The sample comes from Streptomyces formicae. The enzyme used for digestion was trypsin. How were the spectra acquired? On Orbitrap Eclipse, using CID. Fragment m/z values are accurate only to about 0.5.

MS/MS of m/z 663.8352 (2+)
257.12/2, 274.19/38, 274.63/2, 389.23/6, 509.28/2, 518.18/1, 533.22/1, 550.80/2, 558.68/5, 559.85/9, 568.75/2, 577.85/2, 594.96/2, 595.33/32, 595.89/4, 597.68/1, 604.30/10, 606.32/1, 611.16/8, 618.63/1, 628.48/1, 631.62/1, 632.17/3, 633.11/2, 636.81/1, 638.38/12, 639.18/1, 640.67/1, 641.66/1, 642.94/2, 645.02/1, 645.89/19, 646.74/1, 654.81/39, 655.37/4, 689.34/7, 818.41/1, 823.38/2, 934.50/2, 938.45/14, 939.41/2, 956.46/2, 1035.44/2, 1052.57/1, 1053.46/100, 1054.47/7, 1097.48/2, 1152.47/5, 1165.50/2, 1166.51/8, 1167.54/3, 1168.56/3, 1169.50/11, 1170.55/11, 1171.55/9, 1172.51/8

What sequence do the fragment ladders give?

The 2+ precursor ion, m/z 663.8352, has neutral mass 1325.656 Da.

y ladder, read from the C-terminal end, beginning with water plus a proton (19.018):
y2 274.19: +255.17 = possibly R + V
y3 389.23: +115.04 = D
y5 632.17: +242.94 = possibly D + Q, or E + N, or G + W, or R + S
y6 689.34: +57.17 = G
Last y ion to whole peptide (MH+): 637.32 = possibly F + W, or M(+15.99) + W, after taking off the terminal +304.21

b series read N-terminus first; origin at a proton (1.007):
b2 509.28: +508.27 = possibly F + G, or G + M(+15.99), after taking off the terminal +304.21
b3 638.38: +129.10 = E
b5 823.38: +185.00 = possibly A + N, or G + Q
b6 938.45: +115.07 = D
b7 1053.46: +115.01 = D
b8 1152.47: +99.01 = V
Step from the final b ion to the whole peptide (MH+ - H2O): 156.18 = R

The complement of y 632.17 lies 127.88 from b 823.38: Q

Partial sequence: [gap 508.27]EGQDDVR.

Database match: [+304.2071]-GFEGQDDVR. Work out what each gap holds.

The gap of 508.27 is [+304.2071]-GF, calculated 508.297.
Whole peptide: calculated 1325.654 Da, measured 1325.656.

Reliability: near certain, 99%
Assignments: {"257.12": "y2-NH3", "274.19": "y2", "389.23": "y3", "509.28": "b2", "632.17": "y5", "633.11": "y5 M+1", "638.38": "b3", "654.81": "precursor-H2O^2+", "689.34": "y6", "823.38": "b5", "938.45": "b6", "939.41": "b6 M+1", "1035.44": "b7-H2O", "1053.46": "b7", "1054.47": "b7 M+1", "1152.47": "b8"}